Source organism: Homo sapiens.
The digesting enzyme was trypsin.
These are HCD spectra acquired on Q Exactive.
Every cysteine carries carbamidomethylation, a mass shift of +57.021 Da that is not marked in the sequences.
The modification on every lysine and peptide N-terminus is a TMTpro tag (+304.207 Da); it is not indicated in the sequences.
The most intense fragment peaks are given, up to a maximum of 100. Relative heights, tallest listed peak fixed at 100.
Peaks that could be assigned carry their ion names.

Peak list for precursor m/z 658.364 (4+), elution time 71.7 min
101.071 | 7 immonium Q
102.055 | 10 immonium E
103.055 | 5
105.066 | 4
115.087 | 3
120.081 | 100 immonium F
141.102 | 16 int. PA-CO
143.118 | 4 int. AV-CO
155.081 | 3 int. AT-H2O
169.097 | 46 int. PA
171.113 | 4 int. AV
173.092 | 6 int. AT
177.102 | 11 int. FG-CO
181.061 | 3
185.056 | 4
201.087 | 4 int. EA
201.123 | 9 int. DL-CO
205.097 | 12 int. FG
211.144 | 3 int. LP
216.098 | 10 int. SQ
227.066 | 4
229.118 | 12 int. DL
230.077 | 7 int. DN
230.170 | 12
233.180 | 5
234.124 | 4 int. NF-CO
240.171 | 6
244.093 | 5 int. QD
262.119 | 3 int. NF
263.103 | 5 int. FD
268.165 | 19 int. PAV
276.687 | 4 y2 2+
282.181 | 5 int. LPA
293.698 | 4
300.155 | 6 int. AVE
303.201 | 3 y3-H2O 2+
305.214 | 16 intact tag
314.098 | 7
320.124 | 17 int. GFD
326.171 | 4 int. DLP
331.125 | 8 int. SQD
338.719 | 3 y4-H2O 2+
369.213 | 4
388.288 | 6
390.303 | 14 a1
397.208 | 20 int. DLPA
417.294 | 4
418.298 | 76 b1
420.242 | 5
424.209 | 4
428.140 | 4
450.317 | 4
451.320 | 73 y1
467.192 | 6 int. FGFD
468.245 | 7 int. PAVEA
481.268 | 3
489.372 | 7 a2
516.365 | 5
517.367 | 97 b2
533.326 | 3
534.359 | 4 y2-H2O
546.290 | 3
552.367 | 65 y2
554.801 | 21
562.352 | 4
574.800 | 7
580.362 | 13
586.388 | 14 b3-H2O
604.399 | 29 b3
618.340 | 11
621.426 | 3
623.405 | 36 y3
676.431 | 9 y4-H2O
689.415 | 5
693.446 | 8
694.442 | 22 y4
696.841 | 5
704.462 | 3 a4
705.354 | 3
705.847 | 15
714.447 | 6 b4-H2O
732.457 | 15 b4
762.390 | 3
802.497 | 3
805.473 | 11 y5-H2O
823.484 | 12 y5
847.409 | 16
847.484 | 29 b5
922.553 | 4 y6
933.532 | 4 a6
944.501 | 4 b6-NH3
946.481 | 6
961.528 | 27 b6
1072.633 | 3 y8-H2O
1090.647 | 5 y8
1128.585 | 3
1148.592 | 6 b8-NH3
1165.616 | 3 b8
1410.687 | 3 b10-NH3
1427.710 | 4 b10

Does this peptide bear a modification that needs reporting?
No modifications to list.

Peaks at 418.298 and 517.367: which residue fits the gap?
Difference 99.069, in line with valine (V) (residue mass 99.068).

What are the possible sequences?
1) LVSQDNFGFDLPAVEAATK - 99%

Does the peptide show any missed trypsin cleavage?
No, none.

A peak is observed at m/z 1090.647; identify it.
The signal at m/z 1090.647 corresponds to y8, namely the last 8 residues (PAVEAATK), charge 1+.

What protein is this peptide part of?
Spectrin beta chain, non-erythrocytic 1 (SPTBN1, Q01082), residues 444 to 462.

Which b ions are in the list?
b1, b2, b3, b4, b5, b6, b8 and b10.